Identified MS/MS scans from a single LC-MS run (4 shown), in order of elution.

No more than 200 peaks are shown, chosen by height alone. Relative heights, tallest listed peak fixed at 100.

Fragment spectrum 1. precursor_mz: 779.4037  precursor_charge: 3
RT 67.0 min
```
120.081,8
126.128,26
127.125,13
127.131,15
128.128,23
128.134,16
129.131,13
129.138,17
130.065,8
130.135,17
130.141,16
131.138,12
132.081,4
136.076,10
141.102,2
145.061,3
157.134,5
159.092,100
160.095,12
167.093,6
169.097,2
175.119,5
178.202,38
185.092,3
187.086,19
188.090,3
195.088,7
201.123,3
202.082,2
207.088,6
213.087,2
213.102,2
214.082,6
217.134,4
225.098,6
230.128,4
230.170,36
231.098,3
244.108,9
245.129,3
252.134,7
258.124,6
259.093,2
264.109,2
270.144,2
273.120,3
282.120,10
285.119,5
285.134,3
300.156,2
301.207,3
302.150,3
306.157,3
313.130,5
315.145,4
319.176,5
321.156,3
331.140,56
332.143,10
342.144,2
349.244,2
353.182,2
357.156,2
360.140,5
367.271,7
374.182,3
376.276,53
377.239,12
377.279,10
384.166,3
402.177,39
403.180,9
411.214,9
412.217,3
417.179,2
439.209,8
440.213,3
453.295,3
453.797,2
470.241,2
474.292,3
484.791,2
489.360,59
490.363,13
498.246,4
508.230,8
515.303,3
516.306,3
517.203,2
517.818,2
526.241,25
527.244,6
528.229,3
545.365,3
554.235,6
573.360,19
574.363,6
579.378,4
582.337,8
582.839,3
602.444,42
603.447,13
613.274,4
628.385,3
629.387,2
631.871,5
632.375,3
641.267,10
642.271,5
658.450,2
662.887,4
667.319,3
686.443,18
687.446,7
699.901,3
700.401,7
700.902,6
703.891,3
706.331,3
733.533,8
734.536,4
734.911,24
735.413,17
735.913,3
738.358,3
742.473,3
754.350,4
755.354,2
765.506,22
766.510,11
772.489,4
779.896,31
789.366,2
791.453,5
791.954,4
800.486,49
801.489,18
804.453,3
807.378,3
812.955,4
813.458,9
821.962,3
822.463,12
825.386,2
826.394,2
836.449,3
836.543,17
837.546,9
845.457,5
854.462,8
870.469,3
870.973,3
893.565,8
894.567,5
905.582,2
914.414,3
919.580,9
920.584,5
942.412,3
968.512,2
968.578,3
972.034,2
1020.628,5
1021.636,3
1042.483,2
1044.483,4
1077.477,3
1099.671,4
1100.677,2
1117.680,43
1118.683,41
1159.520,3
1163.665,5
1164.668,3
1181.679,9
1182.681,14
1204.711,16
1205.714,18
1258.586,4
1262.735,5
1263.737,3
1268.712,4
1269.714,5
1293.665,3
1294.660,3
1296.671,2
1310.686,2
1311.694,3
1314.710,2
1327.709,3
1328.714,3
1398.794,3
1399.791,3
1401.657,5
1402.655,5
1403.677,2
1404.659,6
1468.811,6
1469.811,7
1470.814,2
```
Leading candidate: SGWAIDPFGHSPTM(ox)AYLLK(tmt) (95%)
Precursor mass error: +0.8 ppm | Explained intensity: 55%
Ion assignments:
- 376.28: y1
- 489.36: y2
- 602.44: y3
- 765.51: y4
- 836.54: y5
- 1181.68: y8
- 1268.71: y9
- 145.06: b2
- 331.14: b3
- 402.18: b4
- 919.58: y6-64
- 1020.63: y7-64
- 1117.68: y8-64
- 1163.67: y8-18
- 582.34: y8-18^2
- 1204.71: y9-64
- 1398.79: y11-64
- 313.13: b3-18
- 384.17: b4-18
- 374.18: a4
- 264.11: GHS-18 internal
- 282.12: GHS internal
- 300.16: AID internal
- 302.15: PFG internal
- 315.15: GWA internal
- 417.18: DPFG internal
- 439.21: PFGH internal
- 526.24: PFGHS internal
- 120.08: immonium F
- 136.08: immonium Y
- 159.09: immonium W
- 230.17: whole tag
- 126.13: tag reporter
- 127.13: tag reporter
- 127.13: tag reporter
- 128.13: tag reporter
- 128.13: tag reporter
- 129.13: tag reporter
- 129.14: tag reporter
- 130.14: tag reporter
- 130.14: tag reporter
- 131.14: tag reporter
- 160.10: immonium W iso1
- 332.14: b3 iso1
- 377.28: y1 iso1
- 403.18: b4 iso1
- 440.21: PFGH internal iso1
- 490.36: y2 iso1
- 527.24: PFGHS internal iso1
- 582.84: y8-18^2 iso1
- 603.45: y3 iso1
- 766.51: y4 iso1
- 837.55: y5 iso1
- 920.58: y6-64 iso1
- 1021.64: y7-64 iso1
- 1118.68: y8-64 iso1
- 1164.67: y8-18 iso1
- 1205.71: y9-64 iso1
- 1269.71: y9 iso1
- 1399.79: y11-64 iso1

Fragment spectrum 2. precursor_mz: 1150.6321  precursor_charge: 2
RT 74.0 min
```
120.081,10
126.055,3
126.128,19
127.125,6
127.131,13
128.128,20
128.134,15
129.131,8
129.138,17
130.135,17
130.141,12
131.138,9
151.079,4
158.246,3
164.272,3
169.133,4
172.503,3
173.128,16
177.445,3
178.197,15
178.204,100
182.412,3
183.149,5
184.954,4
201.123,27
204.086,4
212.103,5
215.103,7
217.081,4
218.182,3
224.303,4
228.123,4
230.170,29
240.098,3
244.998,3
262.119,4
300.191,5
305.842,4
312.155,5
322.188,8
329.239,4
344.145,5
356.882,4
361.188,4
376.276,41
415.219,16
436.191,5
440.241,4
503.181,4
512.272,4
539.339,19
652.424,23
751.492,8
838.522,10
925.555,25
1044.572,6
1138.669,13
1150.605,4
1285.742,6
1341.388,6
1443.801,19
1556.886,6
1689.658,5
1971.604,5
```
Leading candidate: TVVDIDTIGTFNVSSVLYK(tmt) (99%)
Precursor mass error: -0.8 ppm | Explained intensity: 64%
Ion assignments:
- 376.28: y1
- 539.34: y2
- 652.42: y3
- 751.49: y4
- 838.52: y5
- 925.56: y6
- 1138.67: y8
- 1285.74: y9
- 1443.80: y11
- 1556.89: y12
- 201.12: b2
- 300.19: b3
- 415.22: b4
- 173.13: a2
- 215.10: VD internal
- 217.08: DT internal
- 262.12: FN internal
- 344.15: DID internal
- 361.19: FNV internal
- 120.08: immonium F
- 230.17: whole tag
- 126.13: tag reporter
- 127.13: tag reporter
- 127.13: tag reporter
- 128.13: tag reporter
- 128.13: tag reporter
- 129.13: tag reporter
- 129.14: tag reporter
- 130.14: tag reporter
- 130.14: tag reporter
- 131.14: tag reporter

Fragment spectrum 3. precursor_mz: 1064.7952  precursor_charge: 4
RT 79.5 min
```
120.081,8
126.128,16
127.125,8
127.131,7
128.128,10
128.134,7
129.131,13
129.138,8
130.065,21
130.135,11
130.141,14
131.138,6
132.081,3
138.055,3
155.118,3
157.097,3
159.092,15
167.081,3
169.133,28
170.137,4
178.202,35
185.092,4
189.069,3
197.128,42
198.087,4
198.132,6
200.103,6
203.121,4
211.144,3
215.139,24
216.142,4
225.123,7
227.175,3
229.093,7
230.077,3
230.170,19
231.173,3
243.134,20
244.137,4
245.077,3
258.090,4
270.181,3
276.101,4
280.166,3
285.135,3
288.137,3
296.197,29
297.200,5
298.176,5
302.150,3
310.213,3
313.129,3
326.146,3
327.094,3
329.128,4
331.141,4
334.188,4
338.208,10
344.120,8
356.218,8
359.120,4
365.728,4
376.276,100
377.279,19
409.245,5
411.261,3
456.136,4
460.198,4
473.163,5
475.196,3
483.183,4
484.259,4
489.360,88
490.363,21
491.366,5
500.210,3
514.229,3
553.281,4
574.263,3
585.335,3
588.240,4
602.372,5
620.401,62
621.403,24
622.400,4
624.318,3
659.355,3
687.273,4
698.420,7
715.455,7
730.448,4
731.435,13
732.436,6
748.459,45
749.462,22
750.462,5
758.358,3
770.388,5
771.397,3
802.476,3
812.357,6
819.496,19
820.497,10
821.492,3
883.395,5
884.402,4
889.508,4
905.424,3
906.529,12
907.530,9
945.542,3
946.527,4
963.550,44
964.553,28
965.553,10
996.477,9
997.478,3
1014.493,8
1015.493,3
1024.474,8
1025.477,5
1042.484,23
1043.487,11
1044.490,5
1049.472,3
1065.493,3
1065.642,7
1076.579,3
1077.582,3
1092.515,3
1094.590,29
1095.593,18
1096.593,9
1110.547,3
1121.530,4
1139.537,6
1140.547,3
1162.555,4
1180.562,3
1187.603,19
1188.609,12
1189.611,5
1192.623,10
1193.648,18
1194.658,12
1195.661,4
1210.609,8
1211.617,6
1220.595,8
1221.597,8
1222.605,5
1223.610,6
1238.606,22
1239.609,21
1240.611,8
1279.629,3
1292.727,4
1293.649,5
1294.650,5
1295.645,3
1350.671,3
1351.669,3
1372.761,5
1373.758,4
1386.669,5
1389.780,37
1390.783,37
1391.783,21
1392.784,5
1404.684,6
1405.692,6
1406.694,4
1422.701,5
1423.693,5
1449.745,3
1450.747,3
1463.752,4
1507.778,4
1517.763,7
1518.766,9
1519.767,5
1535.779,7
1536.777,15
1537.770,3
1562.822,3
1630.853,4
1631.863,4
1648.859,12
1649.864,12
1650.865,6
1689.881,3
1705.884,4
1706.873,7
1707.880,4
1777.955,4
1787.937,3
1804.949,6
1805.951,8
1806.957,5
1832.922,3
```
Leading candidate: ELLASEDFHPVPSIIGVNNDEFGWSIPVVMGSAQMIK(tmt) (99%)
Precursor mass error: -0.5 ppm | Explained intensity: 82%
Ion assignments:
- 376.28: y1
- 489.36: y2
- 620.40: y3
- 748.46: y4
- 819.50: y5
- 906.53: y6
- 963.55: y7
- 1094.59: y8
- 1193.65: y9
- 1292.73: y10
- 1389.78: y11
- 243.13: b2
- 356.22: b3
- 758.36: b7
- 905.42: b8
- 1042.48: b9
- 1139.54: b10
- 1238.61: b11
- 1422.70: b13
- 1535.78: b14
- 1648.86: b15
- 1705.88: b16
- 1804.95: b17
- 730.45: y4-18
- 731.44: y4-17
- 802.48: y5-17
- 889.51: y6-17
- 945.54: y7-18
- 946.53: y7-17
- 1076.58: y8-18
- 1372.76: y11-17
- 225.12: b2-18
- 338.21: b3-18
- 409.25: b4-18
- 1024.47: b9-18
- 1121.53: b10-18
- 1220.60: b11-18
- 1404.68: b13-18
- 1517.76: b14-18
- 1630.85: b15-18
- 215.14: a2
- 1014.49: a9
- 1210.61: a11
- 1507.78: a14
- 157.10: GV internal
- 167.08: PS-18 internal
- 169.13: PV-28 internal
- 185.09: PS internal
- 189.07: MG internal
- 197.13: PV internal
- 200.10: AQ internal
- 211.14: IP internal
- 227.18: LL internal
- 229.09: NN internal
- 230.08: ND internal
- 245.08: ED internal
- 258.09: MGS-18 internal
- 270.18: IGV internal
- 276.10: MGS internal
- 280.17: PSI-18 internal
- 285.14: FH internal
- 288.14: VMG internal
- 296.20: PVV internal
- 298.18: PSI internal
- 310.21: IPV internal
- 313.13: GWS-18 internal
- 331.14: GWS internal
- 334.19: HPV internal
- 344.12: NND internal
- 359.12: NDE internal
- 411.26: PSII internal
- 473.16: NNDE internal
- 484.26: WSIP internal
- 120.08: immonium F
- 159.09: immonium W
- 230.17: whole tag
- 126.13: tag reporter
- 127.13: tag reporter
- 127.13: tag reporter
- 128.13: tag reporter
- 128.13: tag reporter
- 129.13: tag reporter
- 129.14: tag reporter
- 130.14: tag reporter
- 130.14: tag reporter
- 131.14: tag reporter
- 170.14: PV-28 internal iso1
- 198.13: PV internal iso1
- 216.14: a2 iso1
- 231.17: whole tag iso1
- 244.14: b2 iso1
- 297.20: PVV internal iso1
- 377.28: y1 iso1
- 490.36: y2 iso1
- 491.37: y2 iso2
- 621.40: y3 iso1
- 732.44: y4-17 iso1
- 749.46: y4 iso1
- 750.46: y4 iso2
- 820.50: y5 iso1
- 907.53: y6 iso1
- 964.55: y7 iso1
- 965.55: y7 iso2
- 1015.49: a9 iso1
- 1025.48: b9-18 iso1
- 1043.49: b9 iso1
- 1044.49: b9 iso2
- 1077.58: y8-18 iso1
- 1095.59: y8 iso1
- 1096.59: y8 iso2
- 1140.55: b10 iso1
- 1194.66: y9 iso1
- 1195.66: y9 iso2
- 1211.62: a11 iso1
- 1221.60: b11-18 iso1
- 1222.61: b11-18 iso2
- 1223.61: b11-18 iso3
- 1239.61: b11 iso1
- 1240.61: b11 iso2
- 1373.76: y11-17 iso1
- 1390.78: y11 iso1
- 1391.78: y11 iso2
- 1392.78: y11 iso3
- 1405.69: b13-18 iso1
- 1406.69: b13-18 iso2
- 1423.69: b13 iso1
- 1518.77: b14-18 iso1
- 1519.77: b14-18 iso2
- 1631.86: b15-18 iso1
- 1649.86: b15 iso1
- 1650.87: b15 iso2
- 1706.87: b16 iso1
- 1707.88: b16 iso2
- 1805.95: b17 iso1
- 1806.96: b17 iso2

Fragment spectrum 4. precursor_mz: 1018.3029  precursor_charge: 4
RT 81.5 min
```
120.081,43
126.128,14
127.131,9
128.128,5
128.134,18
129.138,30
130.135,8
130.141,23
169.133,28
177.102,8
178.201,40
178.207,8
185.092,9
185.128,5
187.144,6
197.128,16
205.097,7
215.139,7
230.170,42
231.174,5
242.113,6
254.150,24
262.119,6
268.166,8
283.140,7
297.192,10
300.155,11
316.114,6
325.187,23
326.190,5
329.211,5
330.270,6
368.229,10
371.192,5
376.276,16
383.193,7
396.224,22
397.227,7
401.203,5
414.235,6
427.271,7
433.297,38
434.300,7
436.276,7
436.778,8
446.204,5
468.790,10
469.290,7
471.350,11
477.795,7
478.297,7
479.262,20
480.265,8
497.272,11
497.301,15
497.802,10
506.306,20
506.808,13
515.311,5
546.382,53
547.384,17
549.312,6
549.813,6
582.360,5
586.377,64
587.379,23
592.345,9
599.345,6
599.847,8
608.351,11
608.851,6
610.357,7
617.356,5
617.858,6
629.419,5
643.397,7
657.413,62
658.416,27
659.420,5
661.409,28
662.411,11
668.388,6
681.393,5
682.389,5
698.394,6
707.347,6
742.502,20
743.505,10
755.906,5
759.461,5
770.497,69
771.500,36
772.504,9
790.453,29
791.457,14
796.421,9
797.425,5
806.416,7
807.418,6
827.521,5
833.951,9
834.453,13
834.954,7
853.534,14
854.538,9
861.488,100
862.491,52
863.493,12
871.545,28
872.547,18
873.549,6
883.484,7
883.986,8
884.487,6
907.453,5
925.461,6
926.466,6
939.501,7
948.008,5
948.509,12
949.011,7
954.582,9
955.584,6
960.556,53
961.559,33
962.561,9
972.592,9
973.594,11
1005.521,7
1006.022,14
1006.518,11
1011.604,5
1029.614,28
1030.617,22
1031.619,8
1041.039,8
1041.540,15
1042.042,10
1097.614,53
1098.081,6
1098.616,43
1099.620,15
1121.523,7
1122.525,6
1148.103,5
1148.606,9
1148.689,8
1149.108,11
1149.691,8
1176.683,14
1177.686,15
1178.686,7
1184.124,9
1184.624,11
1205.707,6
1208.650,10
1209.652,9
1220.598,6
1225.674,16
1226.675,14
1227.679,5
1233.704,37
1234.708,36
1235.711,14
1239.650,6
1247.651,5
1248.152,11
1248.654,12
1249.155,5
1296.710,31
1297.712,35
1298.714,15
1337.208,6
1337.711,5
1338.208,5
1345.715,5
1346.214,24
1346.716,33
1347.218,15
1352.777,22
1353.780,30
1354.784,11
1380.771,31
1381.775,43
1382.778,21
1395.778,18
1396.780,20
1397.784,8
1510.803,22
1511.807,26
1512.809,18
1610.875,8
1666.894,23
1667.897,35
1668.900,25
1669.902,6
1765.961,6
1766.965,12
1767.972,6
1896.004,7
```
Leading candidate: K(tmt)LDALTTGFGFPVGAATLADEVGVDVAQHVAEDLGK(tmt) (99%)
Precursor mass error: +1.2 ppm | Explained intensity: 85%
Ion assignments:
- 376.28: y1
- 433.30: y2
- 546.38: y3
- 661.41: y4
- 790.45: y5
- 861.49: y6
- 960.56: y7
- 1097.61: y8
- 549.31: y8^2
- 1225.67: y9
- 1296.71: y10
- 1395.78: y11
- 698.39: y11^2
- 1510.80: y12
- 755.91: y12^2
- 1666.89: y14
- 833.95: y14^2
- 1765.96: y15
- 883.48: y15^2
- 948.01: y16^2
- 1005.52: y17^2
- 1041.04: y18^2
- 1148.10: y20^2
- 1247.65: y23^2
- 1345.72: y25^2
- 471.35: b2
- 586.38: b3
- 657.41: b4
- 329.21: b4^2
- 770.50: b5
- 871.55: b6
- 436.28: b6^2
- 972.59: b7
- 1029.61: b8
- 515.31: b8^2
- 1176.68: b9
- 1233.70: b10
- 617.36: b10^2
- 1380.77: b11
- 643.40: y4-18
- 1208.65: y9-17
- 939.50: y16-17^2
- 1337.21: y25-17^2
- 853.53: b6-18
- 427.27: b6-18^2
- 954.58: b7-18
- 477.80: b7-18^2
- 1011.60: b8-18
- 506.31: b8-18^2
- 608.35: b10-18^2
- 330.27: a1
- 629.42: a4
- 742.50: a5
- 1148.69: a9
- 1205.71: a10
- 1352.78: a11
- 169.13: PV-28 internal
- 177.10: GF-28 internal
- 185.13: AL internal
- 187.14: LT-28 internal
- 197.13: PV internal
- 205.10: GF internal
- 215.14: LT internal
- 254.15: PVG internal
- 262.12: GFG internal
- 300.16: LDA internal
- 316.11: ADE internal
- 325.19: PVGA internal
- 371.19: VGVD internal
- 396.22: PVGAA internal
- 401.20: DALT internal
- 497.27: PVGAAT internal
- 120.08: immonium F
- 230.17: whole tag
- 126.13: tag reporter
- 127.13: tag reporter
- 128.13: tag reporter
- 128.13: tag reporter
- 129.14: tag reporter
- 130.14: tag reporter
- 130.14: tag reporter
- 231.17: whole tag iso1
- 326.19: PVGA internal iso1
- 397.23: PVGAA internal iso1
- 434.30: y2 iso1
- 478.30: b7-18^2 iso1
- 506.81: b8-18^2 iso1
- 547.38: y3 iso1
- 549.81: y8^2 iso1
- 587.38: b3 iso1
- 608.85: b10-18^2 iso1
- 617.86: b10^2 iso1
- 658.42: b4 iso1
- 659.42: b4 iso2
- 662.41: y4 iso1
- 743.51: a5 iso1
- 771.50: b5 iso1
- 772.50: b5 iso2
- 791.46: y5 iso1
- 834.45: y14^2 iso1
- 834.95: y14^2 iso2
- 854.54: b6-18 iso1
- 862.49: y6 iso1
- 863.49: y6 iso2
- 872.55: b6 iso1
- 873.55: b6 iso2
- 883.99: y15^2 iso1
- 884.49: y15^2 iso2
- 955.58: b7-18 iso1
- 961.56: y7 iso1
- 962.56: y7 iso2
- 973.59: b7 iso1
- 1006.02: y17^2 iso1
- 1006.52: y17^2 iso2
- 1030.62: b8 iso1
- 1031.62: b8 iso2
- 1041.54: y18^2 iso1
- 1042.04: y18^2 iso2
- 1098.62: y8 iso1
- 1099.62: y8 iso2
- 1148.61: y20^2 iso1
- 1149.11: y20^2 iso2
- 1149.69: a9 iso1
- 1177.69: b9 iso1
- 1178.69: b9 iso2
- 1209.65: y9-17 iso1
- 1226.68: y9 iso1
- 1227.68: y9 iso2
- 1234.71: b10 iso1
- 1235.71: b10 iso2
- 1248.15: y23^2 iso1
- 1248.65: y23^2 iso2
- 1249.16: y23^2 iso3
- 1297.71: y10 iso1
- 1298.71: y10 iso2
- 1337.71: y25-17^2 iso1
- 1338.21: y25-17^2 iso2
- 1353.78: a11 iso1
- 1354.78: a11 iso2
- 1381.78: b11 iso1
- 1382.78: b11 iso2
- 1396.78: y11 iso1
- 1397.78: y11 iso2
- 1511.81: y12 iso1
- 1512.81: y12 iso2
- 1667.90: y14 iso1
- 1668.90: y14 iso2
- 1669.90: y14 iso3
- 1766.97: y15 iso1
- 1767.97: y15 iso2

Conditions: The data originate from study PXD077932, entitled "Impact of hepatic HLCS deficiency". Sample species: Mus musculus. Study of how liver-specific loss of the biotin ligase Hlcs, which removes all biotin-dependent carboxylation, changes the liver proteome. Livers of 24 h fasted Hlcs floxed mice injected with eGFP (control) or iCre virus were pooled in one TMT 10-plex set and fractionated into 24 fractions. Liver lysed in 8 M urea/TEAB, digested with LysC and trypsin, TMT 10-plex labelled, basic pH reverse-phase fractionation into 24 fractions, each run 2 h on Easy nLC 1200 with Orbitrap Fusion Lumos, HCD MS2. The sample: run type: fraction series; material: liver; genotype: Hlcs floxed; time: 24 h fasted; tmt mix: eGFP-injected control and iCre-injected Hlcs liver knockout; fraction: 7. The digest was prepared with trypsin. Spectra were recorded on Orbitrap Fusion Lumos using HCD fragmentation.